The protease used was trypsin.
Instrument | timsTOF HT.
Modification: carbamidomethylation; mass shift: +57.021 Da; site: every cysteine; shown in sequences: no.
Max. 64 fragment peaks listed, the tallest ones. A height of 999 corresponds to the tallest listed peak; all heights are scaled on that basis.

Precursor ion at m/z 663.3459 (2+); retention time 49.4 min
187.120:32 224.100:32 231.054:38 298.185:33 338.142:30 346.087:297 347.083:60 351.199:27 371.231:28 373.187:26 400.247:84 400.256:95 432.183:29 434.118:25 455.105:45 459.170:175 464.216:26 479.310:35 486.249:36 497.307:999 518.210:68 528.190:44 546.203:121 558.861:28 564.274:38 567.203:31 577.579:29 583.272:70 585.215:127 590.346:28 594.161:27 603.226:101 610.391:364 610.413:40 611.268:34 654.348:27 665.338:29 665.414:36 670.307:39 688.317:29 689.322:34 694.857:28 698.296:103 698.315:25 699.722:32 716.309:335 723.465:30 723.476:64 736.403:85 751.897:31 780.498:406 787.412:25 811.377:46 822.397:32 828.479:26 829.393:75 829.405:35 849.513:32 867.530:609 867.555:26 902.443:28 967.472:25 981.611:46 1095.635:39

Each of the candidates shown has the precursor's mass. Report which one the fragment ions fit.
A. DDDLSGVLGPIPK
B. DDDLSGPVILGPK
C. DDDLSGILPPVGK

Answer: C, DDDLSGILPPVGK.

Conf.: almost certain
Marked peaks: 497.307 -> y5, 867.530 -> y9, 780.498 -> y8, 610.391 -> y6, 716.309 -> b7, 346.087 -> b3, 459.170 -> b4, 585.215 -> b6-H2O, 546.203 -> b5, 698.296 -> b7-H2O, 603.226 -> b6, 400.256 -> y4, 829.393 -> b8, 518.210 -> a5, 723.476 -> y7, 811.377 -> b8-H2O, 528.190 -> b5-H2O, 1095.635 -> y11, 849.513 -> y9-H2O, 688.317 -> a7, 371.231 -> internal LSGI, 654.348 -> precursor-H2O++, 351.199 -> internal PPVG